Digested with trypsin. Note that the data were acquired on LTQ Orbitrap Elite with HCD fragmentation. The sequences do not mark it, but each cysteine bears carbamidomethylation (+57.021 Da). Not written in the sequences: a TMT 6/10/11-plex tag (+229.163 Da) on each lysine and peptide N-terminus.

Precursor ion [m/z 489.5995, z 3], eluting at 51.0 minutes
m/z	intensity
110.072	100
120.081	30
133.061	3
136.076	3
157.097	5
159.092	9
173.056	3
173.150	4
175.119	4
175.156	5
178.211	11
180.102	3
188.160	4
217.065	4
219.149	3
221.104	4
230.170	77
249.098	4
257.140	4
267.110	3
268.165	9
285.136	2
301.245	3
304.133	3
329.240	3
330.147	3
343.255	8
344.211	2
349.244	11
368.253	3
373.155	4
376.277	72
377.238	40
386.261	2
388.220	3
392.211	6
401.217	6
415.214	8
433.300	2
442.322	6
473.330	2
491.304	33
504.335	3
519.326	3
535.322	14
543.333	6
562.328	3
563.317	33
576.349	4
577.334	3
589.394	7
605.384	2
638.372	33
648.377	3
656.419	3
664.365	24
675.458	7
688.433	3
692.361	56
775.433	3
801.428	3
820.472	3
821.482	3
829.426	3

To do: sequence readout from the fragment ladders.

In neutral form, the 3+ precursor at m/z 489.5995 has a mass of 1465.777 Da.

y ladder from the C-terminus, baseline water + proton = 19.018:
y1 376.277: +357.259 = K(+229.16)
y2 491.304: +115.027 = D
y3 638.372: +147.068 = F
y4 775.433: +137.061 = H
Difference between MH+ and the last y ion: 691.35 = an open gap

b series | from N-terminus | start H+ (1.007):
b1 377.238: +376.231 = F with the terminal +229.16
b2 563.317: +186.079 = W
b3 692.361: +129.044 = E
b4 829.426: +137.065 = H
Step from the last b ion to MH+ less water: 619.35 = an open gap

The matched sequence, FWEHFDK, has a theoretical mass of 1465.776 Da.

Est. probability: 99%
Labelled peaks: y1 +K (376.277); y2 +D (491.304); y3 +F (638.372); y4 +H (775.433); y4(2+) (388.220); b1 +F (377.238); b2 +W (563.317); b3 +E (692.361); b4 +H (829.426); b4(2+) (415.214); a1 (349.244); a2 (535.322); a3 (664.365); a4 (801.428); int EH-18 (249.098); int HF-28 (257.140); int EH (267.110); int HF (285.136); Imm-H (110.072); Imm-F (120.081); Imm-W (159.092); cleaved tag (230.170)